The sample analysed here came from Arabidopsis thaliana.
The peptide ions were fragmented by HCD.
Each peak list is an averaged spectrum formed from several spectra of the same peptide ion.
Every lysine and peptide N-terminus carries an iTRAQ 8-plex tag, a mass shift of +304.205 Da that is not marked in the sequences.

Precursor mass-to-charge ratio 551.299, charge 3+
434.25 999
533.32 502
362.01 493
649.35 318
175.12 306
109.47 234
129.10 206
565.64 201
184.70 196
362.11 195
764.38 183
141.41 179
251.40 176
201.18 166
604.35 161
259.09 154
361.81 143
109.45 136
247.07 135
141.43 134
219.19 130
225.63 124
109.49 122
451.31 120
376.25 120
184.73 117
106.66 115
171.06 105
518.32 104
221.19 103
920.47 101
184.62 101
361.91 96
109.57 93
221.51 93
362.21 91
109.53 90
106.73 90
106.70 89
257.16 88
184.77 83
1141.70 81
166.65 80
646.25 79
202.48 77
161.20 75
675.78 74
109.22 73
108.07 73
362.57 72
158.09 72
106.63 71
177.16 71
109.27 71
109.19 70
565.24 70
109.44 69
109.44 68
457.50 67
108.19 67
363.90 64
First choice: EVAQGVDMMIVR (prob. 0.99)
Modified residues: only the fixed ones | Calculated mass: 1650.8740 Da | Protein match: 3-isopropylmalate dehydrogenase 3, chloroplastic (IMDH3, Q9SA14) | Residues: 164-175 | Organism: Arabidopsis thaliana | Order not fixed by the main ion series: G5-V6, M9-V11
Ion assignments: 158.09 = y1-17; 175.12 = y1; 257.16 = y2-17; 434.25 = b1; 518.32 = y4; 533.32 = b2; 604.35 = b3; 649.35 = y5; 764.38 = y6; 920.47 = y8